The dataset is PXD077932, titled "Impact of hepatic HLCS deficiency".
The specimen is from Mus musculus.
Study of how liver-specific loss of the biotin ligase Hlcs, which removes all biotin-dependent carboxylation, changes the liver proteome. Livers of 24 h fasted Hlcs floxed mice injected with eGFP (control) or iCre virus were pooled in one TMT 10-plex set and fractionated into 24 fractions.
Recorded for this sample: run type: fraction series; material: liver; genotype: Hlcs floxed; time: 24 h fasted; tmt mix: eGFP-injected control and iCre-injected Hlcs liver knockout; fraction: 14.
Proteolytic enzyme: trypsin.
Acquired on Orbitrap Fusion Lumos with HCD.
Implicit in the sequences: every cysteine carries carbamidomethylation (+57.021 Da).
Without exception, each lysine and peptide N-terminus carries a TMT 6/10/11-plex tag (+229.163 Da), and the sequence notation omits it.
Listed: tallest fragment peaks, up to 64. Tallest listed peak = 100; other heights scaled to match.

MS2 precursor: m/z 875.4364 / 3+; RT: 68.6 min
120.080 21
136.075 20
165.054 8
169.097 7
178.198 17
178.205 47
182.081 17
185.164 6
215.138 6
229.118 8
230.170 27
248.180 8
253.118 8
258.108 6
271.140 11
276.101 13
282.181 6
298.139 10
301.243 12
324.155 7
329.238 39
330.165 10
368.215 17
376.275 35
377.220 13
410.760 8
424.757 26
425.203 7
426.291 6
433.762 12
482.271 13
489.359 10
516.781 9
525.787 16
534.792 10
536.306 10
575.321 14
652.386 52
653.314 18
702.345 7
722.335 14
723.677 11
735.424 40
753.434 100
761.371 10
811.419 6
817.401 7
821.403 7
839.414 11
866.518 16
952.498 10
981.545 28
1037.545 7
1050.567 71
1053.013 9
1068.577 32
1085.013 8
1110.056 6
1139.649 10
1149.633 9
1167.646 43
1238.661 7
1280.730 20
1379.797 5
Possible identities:
  VPPETIDSVIVGNVM(+15.99)QSSSDAAY, 0.99
Molecular formula: C110[13C]4H183N26[15N]O41S; Monoisotopic mass: 2623.2890 Da; Matched intensity: 59%; Backbone bonds with an ion: 13 of 22; Source protein: 3-ketoacyl-CoA thiolase, mitochondrial (Acaa2, Q8BWT1); Position in protein: 46-68; Specificity: one end was not made by the enzyme; Order taken from the database: P3-E4, G12-D20
Ion assignments:
- Imm-Y, 136.075
- y1, 182.081
- int TI, 215.138
- int ID, 229.118
- whole tag, 230.170
- y2, 253.118
- int DAA, 258.108
- int VGN, 271.140
- int M(+15.99)Q, 276.101
- a1, 301.243
- y3, 324.155
- b1, 329.238
- int TID, 330.165
- int PPET, 425.203
- b2, 426.291
- b4, 652.386
- int PPETID, 653.314
- b5-H2O, 735.424
- b5, 753.434
- b6, 866.518
- b7, 981.545
- b8-H2O, 1050.567
- b8, 1068.577
- a9, 1139.649
- b9-H2O, 1149.633
- b9, 1167.646
- b10, 1280.730
- b11, 1379.797